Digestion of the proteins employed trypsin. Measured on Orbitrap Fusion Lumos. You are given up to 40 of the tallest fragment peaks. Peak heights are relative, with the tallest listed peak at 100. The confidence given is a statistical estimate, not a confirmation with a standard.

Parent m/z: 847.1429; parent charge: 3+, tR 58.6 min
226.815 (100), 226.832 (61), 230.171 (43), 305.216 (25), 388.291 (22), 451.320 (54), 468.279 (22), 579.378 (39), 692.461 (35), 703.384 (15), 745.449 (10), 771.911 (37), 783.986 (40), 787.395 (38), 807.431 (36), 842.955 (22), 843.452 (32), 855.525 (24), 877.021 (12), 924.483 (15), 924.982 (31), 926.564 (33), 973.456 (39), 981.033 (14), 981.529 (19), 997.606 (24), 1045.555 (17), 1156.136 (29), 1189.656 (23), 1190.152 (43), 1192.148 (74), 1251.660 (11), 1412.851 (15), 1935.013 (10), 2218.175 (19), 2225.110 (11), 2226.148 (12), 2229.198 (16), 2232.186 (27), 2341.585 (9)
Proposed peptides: {"[TMTpro]-YGFDADK[TMTpro]HAAYIQK[TMTpro]": "99%"}
Mods: a TMTpro tag on the N-terminus, a TMTpro tag on K7 and a TMTpro tag on K14
Chemical formula: C99[13C]21H182N22[15N]6O31
Share of listed intensity explained: 52%
Observed mass: 2538.407 Da
Residues whose order the peaks leave open: G2-D4, A5-D6
What each peak is:
ion	m/z
y1+	451.320
y2+	579.378
y3+	692.461
y4+	855.525
y5+	926.564
y6+	997.606
y8++	783.986
y10++	877.021
b1+	468.279
b4+	787.395
b6+	973.456
b7++	703.384
b8++	771.911
b9++	807.431
b10++	842.955
b11++	924.483
b12++	981.033
whole tag	305.216
b10++ isotope	843.452
b11++ isotope	924.982
b12++ isotope	981.529